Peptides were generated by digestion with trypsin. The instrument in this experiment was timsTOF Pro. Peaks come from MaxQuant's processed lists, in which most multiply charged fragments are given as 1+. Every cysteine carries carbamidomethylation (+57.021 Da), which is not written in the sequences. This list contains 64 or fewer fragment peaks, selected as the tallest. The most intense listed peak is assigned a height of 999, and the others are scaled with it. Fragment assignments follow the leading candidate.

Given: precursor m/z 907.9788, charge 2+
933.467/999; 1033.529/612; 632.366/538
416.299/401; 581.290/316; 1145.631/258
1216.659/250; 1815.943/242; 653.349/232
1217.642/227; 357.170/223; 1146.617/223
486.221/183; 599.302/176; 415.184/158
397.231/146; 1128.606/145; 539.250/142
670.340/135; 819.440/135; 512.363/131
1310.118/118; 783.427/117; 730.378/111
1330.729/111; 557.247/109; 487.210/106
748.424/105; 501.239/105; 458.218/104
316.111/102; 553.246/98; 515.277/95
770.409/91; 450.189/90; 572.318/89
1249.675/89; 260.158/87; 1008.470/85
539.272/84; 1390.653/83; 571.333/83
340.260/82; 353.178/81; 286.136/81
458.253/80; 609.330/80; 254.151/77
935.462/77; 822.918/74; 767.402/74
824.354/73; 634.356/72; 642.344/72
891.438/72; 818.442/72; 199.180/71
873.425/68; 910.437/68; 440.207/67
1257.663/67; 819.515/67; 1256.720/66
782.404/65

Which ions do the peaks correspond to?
{"y3": 416.299, "y5": 632.366, "y7": 818.442, "y8": 933.467, "y10": 1145.631, "y11": 1216.659, "y15^2": 822.918, "b4": 357.170, "b5": 486.221, "b6": 599.302, "b7": 670.340, "b8": 783.427, "y6-NH3": 730.378, "y10-NH3": 1128.606, "b6-H2O": 581.290, "a7": 642.344}

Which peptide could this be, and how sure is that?
GLADELALVDADTN(deam)KLR (98%)

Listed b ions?
b4, b5, b6, b7 and b8.

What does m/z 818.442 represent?
The identity of the m/z 818.442 peak is y7: the last 7 residues (ADTNKLR), charge 1+.

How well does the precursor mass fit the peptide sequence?
Referenced to the computed m/z of 907.9784, the error is +0.5 ppm.